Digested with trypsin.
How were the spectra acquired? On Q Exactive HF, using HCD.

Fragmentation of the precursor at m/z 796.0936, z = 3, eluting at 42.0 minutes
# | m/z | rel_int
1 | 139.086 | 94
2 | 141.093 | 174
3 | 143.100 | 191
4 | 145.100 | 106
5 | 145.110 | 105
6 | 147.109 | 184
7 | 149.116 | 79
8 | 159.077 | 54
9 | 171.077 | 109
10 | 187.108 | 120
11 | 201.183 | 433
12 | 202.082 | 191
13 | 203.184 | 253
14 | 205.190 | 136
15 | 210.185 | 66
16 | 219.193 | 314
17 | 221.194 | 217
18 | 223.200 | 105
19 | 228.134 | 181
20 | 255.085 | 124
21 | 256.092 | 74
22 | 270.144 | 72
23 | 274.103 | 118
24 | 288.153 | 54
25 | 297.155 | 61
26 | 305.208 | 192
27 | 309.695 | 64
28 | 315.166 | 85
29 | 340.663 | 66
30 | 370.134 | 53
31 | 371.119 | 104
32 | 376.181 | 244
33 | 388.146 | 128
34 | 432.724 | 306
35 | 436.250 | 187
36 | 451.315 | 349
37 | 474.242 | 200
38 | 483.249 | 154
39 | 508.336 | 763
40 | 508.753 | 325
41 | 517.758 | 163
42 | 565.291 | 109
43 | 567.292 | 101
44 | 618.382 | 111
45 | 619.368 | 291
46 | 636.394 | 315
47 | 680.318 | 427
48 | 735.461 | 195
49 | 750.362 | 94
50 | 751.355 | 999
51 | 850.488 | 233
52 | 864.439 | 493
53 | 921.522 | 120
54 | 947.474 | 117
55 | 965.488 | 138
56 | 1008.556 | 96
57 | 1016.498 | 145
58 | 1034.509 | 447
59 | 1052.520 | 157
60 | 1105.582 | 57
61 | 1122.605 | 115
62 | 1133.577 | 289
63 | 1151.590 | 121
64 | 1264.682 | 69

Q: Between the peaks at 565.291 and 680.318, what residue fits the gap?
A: The two peaks differ by 115.027; this matches aspartate (D), residue mass 115.027.

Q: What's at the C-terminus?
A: K, that is, lysine.

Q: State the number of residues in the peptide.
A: Its length is 17 residues.

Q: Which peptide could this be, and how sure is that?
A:
* (itraq8)-MQ(deam)DAITSVINSADVQGK(itraq8)	confident, 99%

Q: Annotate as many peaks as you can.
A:
- y1 +K(itraq8), 451.315
- y2 +G, 508.336
- y3 +Q, 636.394
- y4 +V, 735.461
- y5 +D, 850.488
- y6 +A, 921.522
- y7 +S, 1008.556
- y8 +N, 1122.605
- b1 +(itraq8)-M, 436.250
- b2 +Q(deam), 565.291
- b3 +D, 680.318
- b4 +A, 751.355
- b5 +I, 864.439
- b6 +T, 965.488
- b7 +S, 1052.520
- b8 +V, 1151.590
- y3-H2O, 618.382
- y3-NH3, 619.368
- y8-NH3, 1105.582
- b6-H2O, 947.474
- b7-H2O, 1034.509
- b8-H2O, 1133.577
- internal SA, 159.077
- internal SV, 187.108
- internal NS, 202.082
- internal IN, 228.134
- internal SAD-H2O, 256.092
- internal TSV-H2O, 270.144
- internal SAD, 274.103
- internal TSV, 288.153
- internal INS-H2O, 297.155
- internal INS, 315.166
- internal NSAD, 388.146
- whole tag, 305.208

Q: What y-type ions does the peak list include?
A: y1, y2, y3, y4, y5, y6, y7 and y8.